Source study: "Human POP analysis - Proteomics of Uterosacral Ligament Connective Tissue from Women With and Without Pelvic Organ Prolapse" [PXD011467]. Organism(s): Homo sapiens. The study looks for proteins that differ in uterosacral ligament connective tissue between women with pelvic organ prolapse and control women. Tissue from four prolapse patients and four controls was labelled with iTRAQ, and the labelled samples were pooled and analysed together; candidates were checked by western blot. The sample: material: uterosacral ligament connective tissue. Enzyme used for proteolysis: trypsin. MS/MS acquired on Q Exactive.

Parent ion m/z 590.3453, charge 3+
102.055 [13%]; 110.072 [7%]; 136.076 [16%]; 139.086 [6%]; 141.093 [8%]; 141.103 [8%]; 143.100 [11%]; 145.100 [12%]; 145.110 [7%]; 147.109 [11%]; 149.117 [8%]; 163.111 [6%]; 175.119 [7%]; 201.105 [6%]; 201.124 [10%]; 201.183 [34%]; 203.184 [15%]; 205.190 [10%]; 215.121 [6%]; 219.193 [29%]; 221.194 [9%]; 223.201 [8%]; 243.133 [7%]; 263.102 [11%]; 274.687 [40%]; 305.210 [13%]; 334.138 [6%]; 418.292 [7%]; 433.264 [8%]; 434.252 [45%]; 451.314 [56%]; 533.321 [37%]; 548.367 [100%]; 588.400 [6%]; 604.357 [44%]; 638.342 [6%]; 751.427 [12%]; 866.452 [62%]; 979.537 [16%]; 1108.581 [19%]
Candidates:
#1 [iTRAQ8plex]-EVAFDLEIPK[iTRAQ8plex]: 99%
Modified residues: an iTRAQ 8-plex tag on the N-terminus and an iTRAQ 8-plex tag on K10
Calculated mass: 1768.0232 Da
Explained intensity: 65%
Bonds covered: 9 of 9
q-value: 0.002
Protein match: Inter-alpha-trypsin inhibitor heavy chain H1 (ITIH1, P19827)
Residues: 84-93
Taxon: Homo sapiens
Measured neutral mass: 1768.014 Da
Order not shown by the fragments: none
Peak identities: 102.055 is imm. E, 243.133 is LE internal, 263.102 is FD internal, 274.687 is y(2) 2+, 305.210 is tag ion, 334.138 is AFD internal, 434.252 is b(1), 451.314 is y(1), 533.321 is b(2), 548.367 is y(2), 604.357 is b(3), 751.427 is b(4), 866.452 is b(5), 979.537 is b(6), 1108.581 is b(7)